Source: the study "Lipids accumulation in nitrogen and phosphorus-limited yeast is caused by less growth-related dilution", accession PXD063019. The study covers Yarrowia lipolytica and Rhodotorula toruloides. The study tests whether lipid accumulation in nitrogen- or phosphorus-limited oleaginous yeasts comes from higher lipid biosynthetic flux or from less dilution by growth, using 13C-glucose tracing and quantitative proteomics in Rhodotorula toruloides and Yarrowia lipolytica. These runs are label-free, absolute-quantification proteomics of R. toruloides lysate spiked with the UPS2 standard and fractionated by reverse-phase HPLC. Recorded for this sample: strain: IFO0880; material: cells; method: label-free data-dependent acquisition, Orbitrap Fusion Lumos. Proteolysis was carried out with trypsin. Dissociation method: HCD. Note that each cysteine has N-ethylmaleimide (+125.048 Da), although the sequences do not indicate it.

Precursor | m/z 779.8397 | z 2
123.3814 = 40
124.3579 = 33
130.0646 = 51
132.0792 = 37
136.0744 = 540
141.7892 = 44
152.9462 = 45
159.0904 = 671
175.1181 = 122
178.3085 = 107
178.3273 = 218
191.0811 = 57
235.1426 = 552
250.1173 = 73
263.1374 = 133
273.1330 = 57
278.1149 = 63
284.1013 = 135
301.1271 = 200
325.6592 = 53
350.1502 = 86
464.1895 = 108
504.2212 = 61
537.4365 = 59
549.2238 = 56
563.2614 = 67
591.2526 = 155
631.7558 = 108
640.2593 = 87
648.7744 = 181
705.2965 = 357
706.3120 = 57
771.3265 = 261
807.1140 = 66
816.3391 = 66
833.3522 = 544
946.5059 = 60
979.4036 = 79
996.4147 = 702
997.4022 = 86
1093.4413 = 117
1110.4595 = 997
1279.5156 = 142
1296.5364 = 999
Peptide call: VYWNYQNSTCR, 99%
Mods: only the fixed ones; Calculated monoisotopic mass: 1557.6671 Da; Precursor mass error: -1.4 ppm; Observed mass: 1557.665 Da; Termini: one end was not made by the enzyme; Stretches of unproven order: V1-Y2, T9-C10
Explained peaks:
136.0744: Imm-Y
159.0904: Imm-W
175.1181: y1
235.1426: a2
263.1374: b2
273.1330: internal WN-CO
301.1271: internal WN
350.1502: internal YW
464.1895: internal YWN
504.2212: y3
563.2614: b4
591.2526: y4
640.2593: y9-NH3(2+)
648.7744: y9(2+)
705.2965: y5
771.3265: parent-NH3(2+)
833.3522: y6
996.4147: y7
1093.4413: y8-NH3
1110.4595: y8
1279.5156: y9-NH3
1296.5364: y9